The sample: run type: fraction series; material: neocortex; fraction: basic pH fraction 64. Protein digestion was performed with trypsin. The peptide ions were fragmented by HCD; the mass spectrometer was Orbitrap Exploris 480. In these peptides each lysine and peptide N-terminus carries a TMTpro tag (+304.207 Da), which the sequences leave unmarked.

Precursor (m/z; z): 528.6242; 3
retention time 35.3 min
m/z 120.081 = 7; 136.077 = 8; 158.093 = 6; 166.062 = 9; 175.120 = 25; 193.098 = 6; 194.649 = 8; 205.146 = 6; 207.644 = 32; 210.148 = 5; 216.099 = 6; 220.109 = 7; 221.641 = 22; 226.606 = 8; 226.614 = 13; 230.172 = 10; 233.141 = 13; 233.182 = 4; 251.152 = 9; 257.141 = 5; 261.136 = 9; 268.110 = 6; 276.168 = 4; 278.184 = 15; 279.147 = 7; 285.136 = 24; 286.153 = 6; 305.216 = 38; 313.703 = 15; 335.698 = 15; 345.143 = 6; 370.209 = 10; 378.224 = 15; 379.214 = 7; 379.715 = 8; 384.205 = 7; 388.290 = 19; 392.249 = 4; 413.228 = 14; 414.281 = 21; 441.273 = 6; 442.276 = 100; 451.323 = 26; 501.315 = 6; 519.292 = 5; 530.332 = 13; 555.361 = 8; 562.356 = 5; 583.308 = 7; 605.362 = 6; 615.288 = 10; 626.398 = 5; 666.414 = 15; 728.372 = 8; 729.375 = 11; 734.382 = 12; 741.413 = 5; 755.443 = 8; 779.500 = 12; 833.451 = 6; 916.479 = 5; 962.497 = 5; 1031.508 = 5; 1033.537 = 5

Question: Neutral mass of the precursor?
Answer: With 1.00728 as the proton mass, (m/z − 1.00728) × 3 = 1582.851 Da.

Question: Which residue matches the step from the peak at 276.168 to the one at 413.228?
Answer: The residue mass of histidine (H) is 137.059, which matches the gap of 137.060.

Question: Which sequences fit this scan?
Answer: HLDSVLSDHTR (99%)

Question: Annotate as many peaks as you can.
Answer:
mz,ion
158.093,y1-NH3+
175.120,y1+
221.641,b1++
276.168,y2+
278.184,b2++
305.216,whole tag
335.698,b3++
370.209,b4-H2O++
379.214,b4++
413.228,y3+
414.281,a1+
442.276,b1+
555.361,b2+
615.288,y5+
728.372,y6+

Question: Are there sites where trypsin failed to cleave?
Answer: No, none.

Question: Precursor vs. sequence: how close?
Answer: With a calculated m/z of 528.6202, the error comes to +7.5 ppm.

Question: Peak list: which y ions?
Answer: y1, y2, y3, y5 and y6.